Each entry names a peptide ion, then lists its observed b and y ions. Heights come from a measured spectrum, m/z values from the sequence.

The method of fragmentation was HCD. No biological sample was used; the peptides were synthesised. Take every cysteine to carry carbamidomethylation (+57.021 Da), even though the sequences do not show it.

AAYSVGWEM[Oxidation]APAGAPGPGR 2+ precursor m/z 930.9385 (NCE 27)
175.12 | 7% y1+
306.14 | 8% b3+
329.19 | 10% y3+
386.21 | 8% y4+
393.18 | 16% b4+
483.27 | 100% y5+
492.25 | 7% b5+
499.25 | 8% y11++
549.27 | 5% b6+
554.30 | 9% y6+
611.33 | 17% y7+
656.81 | 5% y13++
682.36 | 6% y8+
685.32 | 9% y14++
734.85 | 5% y15++
735.35 | 12% b7+
778.37 | 5% y16++
779.42 | 87% y9+
850.45 | 32% y10+
864.39 | 6% b8+
997.49 | 25% y11+
1082.46 | 11% b10+
1126.53 | 33% y12+
1250.55 | 6% b12+
1312.61 | 13% y13+
1369.63 | 54% y14+
1378.61 | 7% b14+
1468.70 | 8% y15+

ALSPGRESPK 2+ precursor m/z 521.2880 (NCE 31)
147.11 | 2% y1+
185.13 | 49% b2+
244.17 | 15% y2+
272.16 | 14% b3+
331.20 | 6% y3+
337.19 | 1% y6++
385.71 | 67% y7++
429.23 | 100% y8++
448.24 | 1% b9++
460.24 | 1% y4+
485.77 | 14% y9++
582.34 | 1% b6+
616.34 | 1% y5+
673.36 | 7% y6+
711.38 | 4% b7+
770.42 | 87% y7+
798.41 | 16% b8+
857.45 | 81% y8+
970.53 | 1% y9+

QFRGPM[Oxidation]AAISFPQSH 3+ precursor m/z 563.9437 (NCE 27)
156.08 | 13% y1+
234.61 | 10% y4++
243.11 | 23% y2+
245.13 | 1% b4++
276.13 | 1% b2+
293.66 | 1% b5++
308.15 | 4% y5++
367.18 | 13% b6++
371.17 | 1% y3+
402.69 | 40% b7++
408.21 | 3% y7++
438.21 | 47% b8++
468.22 | 100% y4+
489.26 | 1% b4+
494.76 | 6% b9++
538.27 | 7% b10++
615.29 | 28% y5+
702.32 | 75% y6+
707.85 | 5% y13++
733.35 | 6% b6+
781.38 | 3% y14++
804.38 | 9% b7+
815.40 | 41% y7+
875.42 | 35% b8+
886.44 | 8% y8+
957.48 | 7% y9+
988.50 | 5% b9+
1075.54 | 3% b10+
1222.60 | 1% b11+

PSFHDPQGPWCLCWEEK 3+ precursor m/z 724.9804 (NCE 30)
147.11 | 16% y1+
185.09 | 6% b2+
276.16 | 20% y2+
292.63 | 9% b5++
332.16 | 2% b3+
341.15 | 11% b6++
376.16 | 3% y5++
405.20 | 18% y3+
432.70 | 2% y6++
433.69 | 10% b8++
469.22 | 16% b4+
482.22 | 9% b9++
512.71 | 5% y7++
575.26 | 12% b10++
584.25 | 100% b5+
591.28 | 32% y4+
605.75 | 3% y8++
654.28 | 28% y9++
655.27 | 15% b11++
681.30 | 8% b6+
682.79 | 7% y10++
746.82 | 1% y11++
751.31 | 66% y5+
791.83 | 2% b13++
795.35 | 10% y12++
809.36 | 27% b7+
864.39 | 54% y6+
866.38 | 55% b8+
963.43 | 1% b9+
1024.42 | 76% y7+
1038.44 | 1% y16++
1149.51 | 10% b10+
1210.50 | 28% y8+
1307.55 | 12% y9+
1309.54 | 5% b11+
1364.58 | 19% y10+
1422.63 | 2% b12+
1589.69 | 1% y12+

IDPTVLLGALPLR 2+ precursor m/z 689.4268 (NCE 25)
175.12 | 6% y1+
229.12 | 5% b2+
288.20 | 2% y2+
385.26 | 31% y3+
498.34 | 13% y4+
526.29 | 13% b5+
569.38 | 13% y5+
575.37 | 100% y11++
626.40 | 75% y6+
632.88 | 4% y12++
639.37 | 27% b6+
739.48 | 37% y7+
752.46 | 18% b7+
809.48 | 4% b8+
852.57 | 43% y8+
880.51 | 9% b9+
951.63 | 10% y9+
993.60 | 5% b10+
1052.68 | 3% y10+
1149.74 | 11% y11+

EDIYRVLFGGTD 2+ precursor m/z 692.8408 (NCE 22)
134.04 | 6% y1+
235.09 | 43% y2+
245.08 | 19% b2+
292.11 | 18% y3+
349.14 | 48% y4+
358.16 | 13% b3+
445.24 | 1% b7++
496.20 | 95% y5+
518.78 | 3% b8++
521.22 | 3% b4+
547.29 | 4% b9++
570.81 | 6% y10++
575.80 | 9% b10++
609.29 | 17% y6+
626.32 | 31% b11++
677.33 | 15% b5+
708.36 | 11% y7+
776.39 | 19% b6+
864.46 | 15% y8+
889.48 | 100% b7+
1027.52 | 24% y9+
1036.55 | 93% b8+
1093.57 | 25% b9+
1140.60 | 7% y10+
1150.59 | 27% b10+
1251.64 | 2% b11+

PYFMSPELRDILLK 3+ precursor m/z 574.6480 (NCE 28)
147.11 | 9% y1+
187.14 | 1% y3++
260.20 | 5% y2+
261.12 | 26% b2+
373.28 | 1% y3+
408.19 | 8% b3+
435.79 | 9% y7++
486.36 | 3% y4+
539.23 | 1% b4+
548.84 | 7% y9++
592.36 | 15% y10++
601.39 | 1% y5+
626.26 | 1% b5+
657.88 | 23% y11++
675.33 | 5% b11++
731.41 | 100% y12++
788.42 | 1% b13++
812.94 | 45% y13++
852.36 | 1% b7+
870.58 | 1% y7+
1096.67 | 3% y9+
1183.70 | 2% y10+
1314.74 | 1% y11+

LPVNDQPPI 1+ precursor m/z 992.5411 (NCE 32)
211.14 | 13% b2+
229.15 | 38% y2+
310.21 | 6% b3+
326.21 | 100% y3+
424.26 | 8% b4+
539.28 | 22% b5+
667.34 | 24% b6+
764.39 | 4% b7+

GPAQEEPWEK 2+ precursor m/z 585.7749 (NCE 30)
147.11 | 67% y1+
155.08 | 88% b2+
226.12 | 62% b3+
276.16 | 42% y2+
354.18 | 25% b4+
483.22 | 12% b5+
557.26 | 71% y9++
559.29 | 100% y4+
688.33 | 37% y5+
817.37 | 63% y6+
945.43 | 45% y7+
1016.47 | 69% y8+

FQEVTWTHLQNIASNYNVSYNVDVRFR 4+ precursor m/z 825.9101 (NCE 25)
175.12 | 9% y1+
276.13 | 70% b2+
289.18 | 21% y4++
405.18 | 32% b3+
504.25 | 5% b4+
577.36 | 8% y4+
627.83 | 4% y10++
684.85 | 8% y11++
692.84 | 6% b11++
749.38 | 5% b12++
766.39 | 6% y12++
784.90 | 17% b13++
803.74 | 14% y20+++
823.41 | 5% y13++
828.41 | 3% b14++
837.42 | 19% y21+++
866.92 | 23% y14++
899.45 | 16% y22+++
902.44 | 40% y15++
905.50 | 4% y7+
933.13 | 47% y23+++
958.98 | 12% y16++
966.15 | 37% y24+++
1009.17 | 100% y25+++
1016.01 | 23% y17++
1080.04 | 20% y18++
1136.58 | 19% y19++
1205.11 | 14% y20++
1255.63 | 8% y21++

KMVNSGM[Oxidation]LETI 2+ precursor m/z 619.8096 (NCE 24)
132.10 | 17% y1+
233.15 | 87% y2+
260.14 | 2% b2+
359.21 | 12% b3+
362.19 | 6% y3+
382.68 | 8% b7++
439.22 | 8% b8++
473.25 | 5% b4+
475.28 | 3% y4+
503.74 | 26% b9++
554.26 | 63% b10++
560.29 | 9% b5+
617.31 | 3% b6+
679.33 | 2% y6+
764.34 | 27% b7+
766.37 | 2% y7+
877.43 | 35% b8+
880.41 | 6% y8+
1006.47 | 100% b9+
1107.52 | 27% b10+

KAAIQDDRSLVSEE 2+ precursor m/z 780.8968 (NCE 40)
148.06 | 42% y1+
200.14 | 41% b2+
271.18 | 64% b3+
277.10 | 8% y2+
364.14 | 13% y3+
384.26 | 23% b4+
449.74 | 8% b8++
493.26 | 19% b9++
512.32 | 4% b5+
549.80 | 16% b10++
599.33 | 8% b11++
627.35 | 10% b6+
642.85 | 4% b12++
707.37 | 3% b13++
742.37 | 7% b7+
819.42 | 76% y7+
898.47 | 8% b8+
934.45 | 100% y8+
985.51 | 9% b9+
1049.47 | 38% y9+
1098.59 | 13% b10+
1177.53 | 51% y10+
1197.66 | 4% b11+
1284.69 | 2% b12+
1290.62 | 33% y11+
1361.65 | 38% y12+
1432.69 | 23% y13+

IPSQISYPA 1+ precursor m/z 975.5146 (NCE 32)
187.11 | 21% y2+
211.14 | 10% b2+
298.18 | 6% b3+
350.17 | 5% y3+
426.23 | 100% b4+
539.32 | 27% b5+
626.35 | 16% b6+
789.41 | 10% b7+
886.47 | 2% b8+